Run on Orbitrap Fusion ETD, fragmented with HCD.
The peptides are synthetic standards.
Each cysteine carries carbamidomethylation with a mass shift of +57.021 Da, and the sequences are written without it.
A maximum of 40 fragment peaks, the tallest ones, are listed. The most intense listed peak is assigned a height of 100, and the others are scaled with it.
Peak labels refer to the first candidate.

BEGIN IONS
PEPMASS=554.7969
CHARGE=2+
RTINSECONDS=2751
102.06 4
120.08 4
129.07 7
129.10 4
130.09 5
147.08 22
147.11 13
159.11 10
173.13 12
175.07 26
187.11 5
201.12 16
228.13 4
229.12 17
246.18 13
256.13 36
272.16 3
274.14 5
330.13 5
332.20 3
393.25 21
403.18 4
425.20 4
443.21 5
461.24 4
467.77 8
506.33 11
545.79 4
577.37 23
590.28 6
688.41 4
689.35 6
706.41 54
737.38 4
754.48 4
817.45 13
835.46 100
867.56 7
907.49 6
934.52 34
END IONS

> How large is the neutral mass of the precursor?
It comes to 1107.579 Da, via (m/z − 1.00728) × 2.

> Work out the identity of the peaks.
835.46 [y7+], 706.41 [y6+], 256.13 [b3-H2O+], 934.52 [y8+], 175.07 [b2+], 577.37 [y5+], 147.08 [a2+], 393.25 [y3+], 229.12 [internal VE], 201.12 [internal VE-CO], 817.45 [y7-H2O+], 147.11 [y1+], 246.18 [y2+], 506.33 [y4+], 159.11 [internal SV-CO], 467.77 [y8++], 443.21 [internal EEAL], 187.11 [internal SV], 330.13 [internal EEA], 274.14 [b3+], 130.09 [y1-NH3+], 102.06 [immonium E], 545.79 [p-H2O++], 129.10 [y1-H2O+], 688.41 [y6-H2O+], 120.08 [immonium F], 461.24 [internal EALF], 403.18 [b4+], 332.20 [internal ALF]

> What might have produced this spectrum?
SSVEEALFVK
Probability: 99%

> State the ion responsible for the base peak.
The peak at m/z 835.46 belongs to y7+, i.e. the last 7 residues (EEALFVK), charge 1+.

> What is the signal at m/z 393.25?
That's y3+ at m/z 393.25, in other words the last 3 residues (FVK), charge 1+.

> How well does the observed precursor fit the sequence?
The deviation from the calculated m/z of 554.7979 is -1.8 ppm.